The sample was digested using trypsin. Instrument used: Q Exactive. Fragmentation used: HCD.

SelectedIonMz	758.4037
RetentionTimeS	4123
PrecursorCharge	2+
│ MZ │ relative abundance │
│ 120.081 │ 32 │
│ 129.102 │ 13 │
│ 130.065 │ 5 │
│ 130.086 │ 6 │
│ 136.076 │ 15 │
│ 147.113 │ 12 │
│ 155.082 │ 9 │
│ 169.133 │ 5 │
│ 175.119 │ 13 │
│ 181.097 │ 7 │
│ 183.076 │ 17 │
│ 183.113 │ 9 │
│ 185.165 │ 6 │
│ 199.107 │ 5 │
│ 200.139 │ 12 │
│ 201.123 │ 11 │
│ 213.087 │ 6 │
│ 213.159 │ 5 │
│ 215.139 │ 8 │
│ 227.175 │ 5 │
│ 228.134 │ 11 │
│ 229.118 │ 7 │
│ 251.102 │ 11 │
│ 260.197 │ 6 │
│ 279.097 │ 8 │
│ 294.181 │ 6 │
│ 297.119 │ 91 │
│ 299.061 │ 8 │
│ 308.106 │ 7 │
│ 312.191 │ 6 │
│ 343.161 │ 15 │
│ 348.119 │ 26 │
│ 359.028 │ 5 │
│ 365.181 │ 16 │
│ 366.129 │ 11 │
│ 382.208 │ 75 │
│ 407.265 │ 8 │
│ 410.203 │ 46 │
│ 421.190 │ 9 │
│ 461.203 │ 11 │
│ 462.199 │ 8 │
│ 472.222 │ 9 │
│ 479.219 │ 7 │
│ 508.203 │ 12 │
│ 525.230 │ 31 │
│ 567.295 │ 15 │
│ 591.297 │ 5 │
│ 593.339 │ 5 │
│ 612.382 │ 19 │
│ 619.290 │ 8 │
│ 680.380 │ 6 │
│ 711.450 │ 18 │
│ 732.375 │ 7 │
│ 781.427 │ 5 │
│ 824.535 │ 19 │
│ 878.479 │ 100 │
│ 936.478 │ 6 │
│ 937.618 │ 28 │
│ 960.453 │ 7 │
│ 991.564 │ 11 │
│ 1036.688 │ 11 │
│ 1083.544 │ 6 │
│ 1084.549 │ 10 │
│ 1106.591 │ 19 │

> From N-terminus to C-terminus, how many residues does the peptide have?
13 residues in total.

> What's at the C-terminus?
K, lysine.

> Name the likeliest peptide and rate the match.
  (pyro)-QANIDIPTLC(cam)FLK | 0.90

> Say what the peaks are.
147.113 (y1); 260.197 (y2); 407.265 (y3); 567.295 (y4); 680.380 (y5); 781.427 (y6); 878.479 (y7); 991.564 (y8); 1106.591 (y9); 183.076 (b2); 297.119 (b3); 410.203 (b4); 525.230 (b5); 129.102 (y1-18); 130.086 (y1-17); 382.208 (y6-18(2+)); 508.203 (b5-17); 155.082 (a2); 181.097 (int. PT-18); 199.107 (int. PT); 200.139 (int. NI-28); 201.123 (int. ID-28); 215.139 (int. TL); 228.134 (int. NI); 229.118 (int. ID); 294.181 (int. IPT-18); 308.106 (int. C(cam)F); 312.191 (int. IPT); 343.161 (int. NID); 421.190 (int. LC(cam)F); 472.222 (int. PTLC(cam)); 619.290 (int. PTLC(cam)F); 732.375 (int. PTLC(cam)FL); 120.081 (imm. F)

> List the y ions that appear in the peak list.
y1, y2, y3, y4, y5, y6, y7, y8 and y9.

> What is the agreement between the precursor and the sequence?
Theoretical m/z 758.3974; mass error +8.3 ppm.

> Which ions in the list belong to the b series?
b2, b3, b4 and b5.